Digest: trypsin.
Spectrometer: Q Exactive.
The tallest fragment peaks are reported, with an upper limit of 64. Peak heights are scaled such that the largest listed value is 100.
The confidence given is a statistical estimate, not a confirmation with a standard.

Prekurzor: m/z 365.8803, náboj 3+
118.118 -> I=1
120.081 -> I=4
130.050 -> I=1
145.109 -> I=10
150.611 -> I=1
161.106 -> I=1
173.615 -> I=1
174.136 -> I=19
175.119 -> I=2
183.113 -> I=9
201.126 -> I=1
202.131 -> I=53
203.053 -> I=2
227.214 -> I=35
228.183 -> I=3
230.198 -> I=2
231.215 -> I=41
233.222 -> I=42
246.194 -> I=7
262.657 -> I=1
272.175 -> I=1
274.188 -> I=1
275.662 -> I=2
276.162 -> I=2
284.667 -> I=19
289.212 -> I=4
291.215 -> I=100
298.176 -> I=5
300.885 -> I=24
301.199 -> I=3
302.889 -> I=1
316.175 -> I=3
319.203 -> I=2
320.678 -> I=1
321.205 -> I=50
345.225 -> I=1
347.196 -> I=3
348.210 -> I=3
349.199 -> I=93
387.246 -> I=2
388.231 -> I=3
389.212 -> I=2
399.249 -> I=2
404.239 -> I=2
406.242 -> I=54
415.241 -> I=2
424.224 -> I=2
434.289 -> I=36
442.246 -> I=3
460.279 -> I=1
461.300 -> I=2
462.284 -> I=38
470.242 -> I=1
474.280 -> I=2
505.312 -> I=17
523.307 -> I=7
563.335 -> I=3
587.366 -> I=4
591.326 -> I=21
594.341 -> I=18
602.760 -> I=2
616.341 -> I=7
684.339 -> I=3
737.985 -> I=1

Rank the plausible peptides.
(itraq4)-GFIEVDK(itraq4)
ID confidence: 99%
Competing matches: none

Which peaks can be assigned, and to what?
120.081 is immonium F, 145.109 is cleaved tag, 174.136 is a(1), 202.131 is b(1), 274.188 is y(1)-NH3, 291.215 is y(1), 321.205 is a(2), 349.199 is b(2), 388.231 is y(2)-H2O, 389.212 is y(2)-NH3, 406.242 is y(2), 434.289 is a(3), 462.284 is b(3), 505.312 is y(3), 563.335 is a(4), 591.326 is b(4), 616.341 is y(4)-H2O

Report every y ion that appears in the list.
y1, y2 and y3.

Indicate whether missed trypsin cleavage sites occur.
There are none.

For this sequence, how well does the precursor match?
Calculated m/z 365.8811 implies an error of -2.3 ppm.

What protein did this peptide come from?
Dihydrolipoyl dehydrogenase (lpdA, A0AB74EBJ2), residues 415 to 421 (other genes whose proteins hold it: 2).